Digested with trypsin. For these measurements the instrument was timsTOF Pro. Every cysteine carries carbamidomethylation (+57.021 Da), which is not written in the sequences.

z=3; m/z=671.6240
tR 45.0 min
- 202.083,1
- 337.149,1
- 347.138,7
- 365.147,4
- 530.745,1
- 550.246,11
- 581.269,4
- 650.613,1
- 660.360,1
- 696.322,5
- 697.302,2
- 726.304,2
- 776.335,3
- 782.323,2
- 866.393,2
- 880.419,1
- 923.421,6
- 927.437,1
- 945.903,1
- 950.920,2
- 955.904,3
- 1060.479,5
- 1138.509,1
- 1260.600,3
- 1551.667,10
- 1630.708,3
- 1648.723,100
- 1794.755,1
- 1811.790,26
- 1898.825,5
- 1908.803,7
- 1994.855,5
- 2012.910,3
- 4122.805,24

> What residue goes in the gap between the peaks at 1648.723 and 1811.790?
Spacing 163.067 -> tyrosine (Y), residue mass 163.063.

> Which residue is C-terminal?
Arginine (R)

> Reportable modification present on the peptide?
Negative.

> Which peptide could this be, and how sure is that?
1. NSYPCMSLHGGIDQYDR (firm)

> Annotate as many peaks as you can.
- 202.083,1 b2
- 337.149,1 a3
- 347.138,7 b3-18
- 365.147,4 b3
- 530.745,1 y9^2+
- 550.246,11 y14^3+
- 581.269,4 y4
- 650.613,1 n/a
- 660.360,1 n/a
- 696.322,5 y12^2+
- 697.302,2 n/a
- 726.304,2 internal PCMSLH
- 776.335,3 y13^2+
- 782.323,2 n/a
- 866.393,2 y7
- 880.419,1 n/a
- 923.421,6 y8
- 927.437,1 n/a
- 945.903,1 n/a
- 950.920,2 n/a
- 955.904,3 n/a
- 1060.479,5 y9
- 1138.509,1 n/a
- 1260.600,3 y11
- 1551.667,10 y13
- 1630.708,3 y14-18
- 1648.723,100 y14
- 1794.755,1 y15-17
- 1811.790,26 y15
- 1898.825,5 y16
- 1908.803,7 n/a
- 1994.855,5 n/a
- 2012.910,3 n/a
- 4122.805,24 n/a